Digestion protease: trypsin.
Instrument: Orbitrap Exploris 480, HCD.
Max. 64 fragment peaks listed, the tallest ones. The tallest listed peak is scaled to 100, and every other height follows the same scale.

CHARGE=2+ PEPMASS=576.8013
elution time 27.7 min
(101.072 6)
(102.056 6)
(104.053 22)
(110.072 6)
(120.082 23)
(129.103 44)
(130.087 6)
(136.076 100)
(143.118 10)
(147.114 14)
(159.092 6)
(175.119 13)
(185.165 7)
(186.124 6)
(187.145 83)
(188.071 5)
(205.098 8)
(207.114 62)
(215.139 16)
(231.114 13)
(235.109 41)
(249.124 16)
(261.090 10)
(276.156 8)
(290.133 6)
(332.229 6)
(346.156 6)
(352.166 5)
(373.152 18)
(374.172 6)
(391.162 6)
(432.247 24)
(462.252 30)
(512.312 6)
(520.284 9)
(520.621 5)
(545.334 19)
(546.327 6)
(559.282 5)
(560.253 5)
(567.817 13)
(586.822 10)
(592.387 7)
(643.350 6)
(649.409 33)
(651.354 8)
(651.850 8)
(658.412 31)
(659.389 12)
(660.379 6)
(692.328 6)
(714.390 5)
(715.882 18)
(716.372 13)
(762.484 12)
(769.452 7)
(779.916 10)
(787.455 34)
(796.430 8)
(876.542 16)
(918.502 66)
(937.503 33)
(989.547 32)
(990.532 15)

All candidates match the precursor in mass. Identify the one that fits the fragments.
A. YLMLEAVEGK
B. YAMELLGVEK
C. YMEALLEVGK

YAMELLGVEK (B).

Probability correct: 90%
Fragment matches:
136.076  immonium Y
918.502  y8
207.114  a2
129.103  y1-18
235.109  b2
787.455  y7
989.547  y9
658.412  y6
432.247  y4
104.053  immonium M
545.334  y5
147.114  y1
261.090  internal ME
276.156  y2
769.452  y7-18
102.056  immonium E
130.087  y1-17